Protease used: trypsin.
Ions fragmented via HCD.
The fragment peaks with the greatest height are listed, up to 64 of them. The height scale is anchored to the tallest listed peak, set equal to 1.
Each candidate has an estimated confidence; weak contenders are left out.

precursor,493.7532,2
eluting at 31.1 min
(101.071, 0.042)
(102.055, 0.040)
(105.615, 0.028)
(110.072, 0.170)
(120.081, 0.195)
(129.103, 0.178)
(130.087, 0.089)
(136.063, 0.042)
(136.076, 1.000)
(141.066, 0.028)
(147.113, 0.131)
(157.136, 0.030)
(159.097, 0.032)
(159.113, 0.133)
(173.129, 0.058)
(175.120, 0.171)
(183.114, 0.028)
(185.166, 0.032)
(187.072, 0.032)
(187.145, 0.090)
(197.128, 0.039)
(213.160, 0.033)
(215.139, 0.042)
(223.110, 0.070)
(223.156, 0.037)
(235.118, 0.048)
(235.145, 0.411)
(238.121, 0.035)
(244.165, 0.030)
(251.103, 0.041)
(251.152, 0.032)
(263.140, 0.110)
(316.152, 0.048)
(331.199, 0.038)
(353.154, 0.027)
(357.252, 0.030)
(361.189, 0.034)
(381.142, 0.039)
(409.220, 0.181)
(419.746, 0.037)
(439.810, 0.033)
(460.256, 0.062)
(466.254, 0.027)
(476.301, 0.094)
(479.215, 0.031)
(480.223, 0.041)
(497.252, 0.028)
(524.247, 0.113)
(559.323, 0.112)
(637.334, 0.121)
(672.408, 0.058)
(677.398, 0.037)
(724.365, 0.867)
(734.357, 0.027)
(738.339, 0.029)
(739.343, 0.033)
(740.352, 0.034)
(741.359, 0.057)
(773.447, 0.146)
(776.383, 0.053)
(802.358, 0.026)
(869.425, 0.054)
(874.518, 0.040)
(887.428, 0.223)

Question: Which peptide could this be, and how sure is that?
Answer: VYSLDYAR
Conf.: high

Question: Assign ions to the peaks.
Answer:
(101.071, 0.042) [unknown]
(102.055, 0.040) [unknown]
(105.615, 0.028) [unknown]
(110.072, 0.170) [unknown]
(120.081, 0.195) [unknown]
(129.103, 0.178) [unknown]
(130.087, 0.089) [unknown]
(136.063, 0.042) [unknown]
(136.076, 1.000) [immonium Y]
(141.066, 0.028) [unknown]
(147.113, 0.131) [unknown]
(157.136, 0.030) [unknown]
(159.097, 0.032) [unknown]
(159.113, 0.133) [unknown]
(173.129, 0.058) [unknown]
(175.120, 0.171) [y1+]
(183.114, 0.028) [unknown]
(185.166, 0.032) [unknown]
(187.072, 0.032) [unknown]
(187.145, 0.090) [unknown]
(197.128, 0.039) [unknown]
(213.160, 0.033) [unknown]
(215.139, 0.042) [unknown]
(223.110, 0.070) [YS-CO internal]
(223.156, 0.037) [unknown]
(235.118, 0.048) [unknown]
(235.145, 0.411) [a2+]
(238.121, 0.035) [unknown]
(244.165, 0.030) [unknown]
(251.103, 0.041) [YS internal]
(251.152, 0.032) [unknown]
(263.140, 0.110) [b2+]
(316.152, 0.048) [SLD internal]
(331.199, 0.038) [unknown]
(353.154, 0.027) [unknown]
(357.252, 0.030) [unknown]
(361.189, 0.034) [unknown]
(381.142, 0.039) [unknown]
(409.220, 0.181) [y3+]
(419.746, 0.037) [unknown]
(439.810, 0.033) [unknown]
(460.256, 0.062) [unknown]
(466.254, 0.027) [unknown]
(476.301, 0.094) [unknown]
(479.215, 0.031) [YSLD internal]
(480.223, 0.041) [unknown]
(497.252, 0.028) [unknown]
(524.247, 0.113) [y4+]
(559.323, 0.112) [unknown]
(637.334, 0.121) [y5+]
(672.408, 0.058) [unknown]
(677.398, 0.037) [unknown]
(724.365, 0.867) [y6+]
(734.357, 0.027) [unknown]
(738.339, 0.029) [unknown]
(739.343, 0.033) [unknown]
(740.352, 0.034) [unknown]
(741.359, 0.057) [unknown]
(773.447, 0.146) [unknown]
(776.383, 0.053) [unknown]
(802.358, 0.026) [unknown]
(869.425, 0.054) [y7-H2O+]
(874.518, 0.040) [unknown]
(887.428, 0.223) [y7+]

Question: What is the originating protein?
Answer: ADP,ATP carrier protein 1 (AAC1, P04710), residues 136 to 143; number of other genes with the same peptide: 1.

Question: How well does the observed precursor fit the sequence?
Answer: By calculation the m/z is 493.7507, which means an error of +5.0 ppm.

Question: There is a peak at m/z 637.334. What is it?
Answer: m/z 637.334 = y5+; the last 5 residues (LDYAR), charge 1+.

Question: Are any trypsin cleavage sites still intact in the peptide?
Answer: Missed cleavages: none.